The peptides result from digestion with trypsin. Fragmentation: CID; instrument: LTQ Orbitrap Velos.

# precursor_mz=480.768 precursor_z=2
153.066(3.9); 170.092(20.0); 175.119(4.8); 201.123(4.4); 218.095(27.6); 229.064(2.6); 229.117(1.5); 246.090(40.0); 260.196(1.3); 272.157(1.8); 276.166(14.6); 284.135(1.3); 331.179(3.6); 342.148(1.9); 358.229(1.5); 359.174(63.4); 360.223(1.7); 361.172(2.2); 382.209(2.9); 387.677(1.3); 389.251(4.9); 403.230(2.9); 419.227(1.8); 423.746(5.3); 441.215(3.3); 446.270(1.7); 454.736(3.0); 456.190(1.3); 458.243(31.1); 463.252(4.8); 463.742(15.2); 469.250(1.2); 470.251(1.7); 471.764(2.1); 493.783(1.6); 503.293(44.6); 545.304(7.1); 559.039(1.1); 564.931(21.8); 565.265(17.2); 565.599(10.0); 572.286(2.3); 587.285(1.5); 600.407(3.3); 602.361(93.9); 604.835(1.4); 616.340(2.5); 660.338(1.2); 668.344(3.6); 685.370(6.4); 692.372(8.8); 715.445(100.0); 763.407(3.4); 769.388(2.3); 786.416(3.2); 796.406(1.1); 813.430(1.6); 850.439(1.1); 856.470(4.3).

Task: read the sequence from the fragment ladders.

The precursor ion at m/z 480.768 carries charge 2+, so its neutral mass is 959.521 Da.

Reading the y ions from the C-terminus, with water plus a proton (19.018) as the start:
y1 175.119: +156.101 = R
y2 276.166: +101.047 = T
y3 389.251: +113.085 = L/I
y4 503.293: +114.042 = N
y5 602.361: +99.068 = V
y6 715.445: +113.084 = L/I
Beyond the last y ion, up to the whole peptide (MH+): 245.08 = maybe M + N; order not shown

b series | from N-terminus | start H+ (1.007):
b2 246.090: +245.083 = maybe M + N; order not shown
b3 359.174: +113.084 = L/I
b4 458.243: +99.069 = V
b5 572.286: +114.043 = N
b6 685.370: +113.084 = L/I
b7 786.416: +101.046 = T
MH+ minus water minus the last b ion: 156.10 = R

Putting the steps together: {245.083}LVNLTR. This is not a full sequence. L is written for L/I.

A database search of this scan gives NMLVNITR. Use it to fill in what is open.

Gap 245.083 -> NM (245.083)
Peptide mass: 959.522 Da (calculated).

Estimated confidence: very strong, 99%
Matched peaks: 175.12 = y1 | 218.10 = a2 | 229.06 = b2-17 | 246.09 = b2 | 276.17 = y2 | 331.18 = a3 | 342.15 = b3-17 | 358.23 = y6^2+ | 359.17 = b3 | 389.25 = y3 | 423.75 = y7^2+ | 441.22 = b4-17 | 458.24 = b4 | 471.76 = parent-18^2+ | 503.29 = y4 | 572.29 = b5 | 602.36 = y5 | 668.34 = b6-17 | 685.37 = b6 | 715.45 = y6 | 769.39 = b7-17 | 786.42 = b7